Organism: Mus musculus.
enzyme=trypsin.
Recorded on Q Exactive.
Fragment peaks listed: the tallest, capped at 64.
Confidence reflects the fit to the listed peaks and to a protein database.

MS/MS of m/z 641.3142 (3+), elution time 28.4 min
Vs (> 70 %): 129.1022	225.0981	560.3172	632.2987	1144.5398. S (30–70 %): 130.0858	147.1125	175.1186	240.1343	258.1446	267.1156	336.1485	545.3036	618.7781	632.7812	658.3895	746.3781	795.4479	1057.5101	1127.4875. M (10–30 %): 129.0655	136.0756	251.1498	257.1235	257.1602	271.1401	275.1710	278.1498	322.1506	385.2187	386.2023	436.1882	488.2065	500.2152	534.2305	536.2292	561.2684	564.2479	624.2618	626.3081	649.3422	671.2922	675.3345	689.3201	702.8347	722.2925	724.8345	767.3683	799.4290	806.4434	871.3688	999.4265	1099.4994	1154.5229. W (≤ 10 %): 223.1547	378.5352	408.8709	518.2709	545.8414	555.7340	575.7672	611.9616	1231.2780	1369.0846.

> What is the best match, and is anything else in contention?
DFRDHAEQQHIAAQQK
Match probability: 99%
Alternative assignments: none in contention

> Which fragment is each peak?
129.1022  y(1)-18
130.0858  y(1)-17
147.1125  y(1)
257.1602  y(2)-18
258.1446  y(2)-17
271.1401  internal AAQ
275.1710  y(2)
336.1485  b(5)^2
385.2187  y(3)-18
386.2023  y(3)-17
436.1882  b(7)^2
500.2152  b(8)^2
534.2305  b(4)
545.3036  y(5)
555.7340  b(9)-17^2
564.2479  b(9)^2
624.2618  b(10)-17^2
632.7812  b(10)^2
658.3895  y(6)
671.2922  b(5)
689.3201  b(11)^2
724.8345  b(12)^2
795.4479  y(7)
871.3688  b(7)
999.4265  b(8)
1127.4875  b(9)

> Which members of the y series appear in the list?
y1, y2, y5, y6 and y7.

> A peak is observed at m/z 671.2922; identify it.
The peak at m/z 671.2922 is b(5): the first 5 residues (DFRDH), charge 1+.

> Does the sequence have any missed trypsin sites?
Missed cleavage count: 1; located after R3.